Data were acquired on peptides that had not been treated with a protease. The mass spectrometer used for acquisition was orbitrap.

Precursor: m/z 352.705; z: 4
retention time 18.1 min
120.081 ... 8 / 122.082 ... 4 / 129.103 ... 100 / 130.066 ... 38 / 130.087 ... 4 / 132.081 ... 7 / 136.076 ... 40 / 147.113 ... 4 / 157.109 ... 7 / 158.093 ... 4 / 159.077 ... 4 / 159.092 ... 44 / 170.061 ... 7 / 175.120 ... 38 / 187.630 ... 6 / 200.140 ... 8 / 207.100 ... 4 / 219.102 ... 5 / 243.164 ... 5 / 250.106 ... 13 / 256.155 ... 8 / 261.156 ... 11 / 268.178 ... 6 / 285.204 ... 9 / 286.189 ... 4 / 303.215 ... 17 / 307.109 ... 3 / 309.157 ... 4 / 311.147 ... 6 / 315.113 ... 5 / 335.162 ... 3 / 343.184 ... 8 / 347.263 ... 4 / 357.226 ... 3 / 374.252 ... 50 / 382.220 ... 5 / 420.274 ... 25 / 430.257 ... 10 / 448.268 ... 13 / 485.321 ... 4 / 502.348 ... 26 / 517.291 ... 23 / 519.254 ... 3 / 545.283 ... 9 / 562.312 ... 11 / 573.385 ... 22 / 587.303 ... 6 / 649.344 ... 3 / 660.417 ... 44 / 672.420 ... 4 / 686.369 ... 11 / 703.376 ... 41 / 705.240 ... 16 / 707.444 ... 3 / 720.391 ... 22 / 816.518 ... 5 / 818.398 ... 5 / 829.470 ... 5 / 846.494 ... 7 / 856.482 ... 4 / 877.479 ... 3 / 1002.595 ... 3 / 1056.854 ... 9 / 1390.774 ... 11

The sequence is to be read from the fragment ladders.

With m/z 352.705 and charge 4+, the precursor has a neutral mass of 1406.791 Da.

Stepping through the y ions from the C-terminus, beginning from water plus a proton (19.018):
y1 175.120: +156.102 = R
y2 303.215: +128.095 = K
y3 374.252: +71.037 = A
y4 502.348: +128.096 = K
y5 573.385: +71.037 = A
y6 660.417: +87.032 = S
y7 846.494: +186.077 = W
Intact peptide (MH+) less the final y ion: 561.30 = residues left unassigned

We read the b series from the N-terminus, starting from a proton (1.007):
b2 285.204: +284.197 = a gap (could be K + R, in either order)
b3 448.268: +163.064 = Y
b4 562.312: +114.044 = N

The steps fix (284.197 Da)YNWSAKAKR, where a mass stands for residues that they leave open.

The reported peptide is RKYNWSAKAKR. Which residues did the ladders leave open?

Gap 284.197 -> RK (284.196)
Total: 1406.790 Da calculated, 1406.791 Da from the precursor.

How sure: 0.99
Peak annotations:
  136.076 immonium Y
  157.109 y1-H2O
  158.093 y1-NH3
  159.077 SA internal
  159.092 immonium W
  175.120 y1
  187.630 y3²⁺
  200.140 AK internal
  243.164 y4-NH3²⁺
  268.178 b2-NH3
  285.204 b2
  286.189 y2-NH3
  303.215 y2
  357.226 y3-NH3
  374.252 y3
  420.274 a3
  430.257 b3-H2O
  448.268 b3
  485.321 y4-NH3
  502.348 y4
  545.283 b4-NH3
  562.312 b4
  573.385 y5
  660.417 y6
  818.398 b6-NH3
  829.470 y7-NH3
  846.494 y7